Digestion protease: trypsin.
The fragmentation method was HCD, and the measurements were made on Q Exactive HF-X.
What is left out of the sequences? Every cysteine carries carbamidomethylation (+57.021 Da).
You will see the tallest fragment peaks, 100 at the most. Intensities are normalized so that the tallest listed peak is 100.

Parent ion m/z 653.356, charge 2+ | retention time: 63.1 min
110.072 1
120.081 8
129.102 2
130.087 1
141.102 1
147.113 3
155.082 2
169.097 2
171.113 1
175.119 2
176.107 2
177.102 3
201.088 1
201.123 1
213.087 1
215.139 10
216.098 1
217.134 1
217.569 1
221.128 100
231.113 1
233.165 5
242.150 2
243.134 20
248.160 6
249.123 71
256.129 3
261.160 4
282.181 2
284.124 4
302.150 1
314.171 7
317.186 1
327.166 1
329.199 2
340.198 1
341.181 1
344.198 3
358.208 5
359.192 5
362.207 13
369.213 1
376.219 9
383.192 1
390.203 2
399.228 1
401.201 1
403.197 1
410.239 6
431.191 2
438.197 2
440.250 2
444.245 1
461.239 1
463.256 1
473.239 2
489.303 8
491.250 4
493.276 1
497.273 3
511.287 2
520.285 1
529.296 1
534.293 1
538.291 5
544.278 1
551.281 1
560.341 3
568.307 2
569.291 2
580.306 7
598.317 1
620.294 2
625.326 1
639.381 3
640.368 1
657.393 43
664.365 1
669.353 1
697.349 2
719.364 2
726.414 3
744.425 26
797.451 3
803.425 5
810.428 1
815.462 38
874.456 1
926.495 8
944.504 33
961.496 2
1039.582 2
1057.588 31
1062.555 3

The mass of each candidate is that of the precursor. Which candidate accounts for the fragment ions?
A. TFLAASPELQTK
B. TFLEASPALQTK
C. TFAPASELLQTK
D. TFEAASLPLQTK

Best fit: B
In terms of matched b and y ions, the counts are 10 for A, 15 for B, 7 for C and 7 for D.

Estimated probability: 99%
Peak assignments:
120.081  F immonium
129.102  y1-H2O
130.087  y1-NH3
141.102  internal PA-CO
147.113  y1
169.097  internal PA
201.088  internal EA
215.139  internal LE-CO
221.128  a2
231.113  b2-H2O
233.165  internal FL-CO
242.150  internal LQ
243.134  internal LE
248.160  y2
249.123  b2
256.129  internal ASP
261.160  internal FL
282.181  internal PAL
314.171  internal LEA
327.166  internal ASPA
329.199  y6²⁺
344.198  b3-H2O
358.208  y3-H2O
359.192  y3-NH3
362.207  b3
369.213  internal SPAL
376.219  y3
390.203  internal FLE
399.228  y8-H2O²⁺
401.201  internal LEAS
410.239  internal PALQ
461.239  internal FLEA
463.256  a4
473.239  b4-H2O
489.303  y4
491.250  b4
511.287  internal PALQT
529.296  y10²⁺
544.278  b5-H2O
560.341  y5
639.381  y6-H2O
640.368  y6-NH3
657.393  y6
726.414  y7-H2O
744.425  y7
797.451  y8-H2O
815.462  y8
926.495  y9-H2O
944.504  y9
1039.582  y10-H2O
1057.588  y10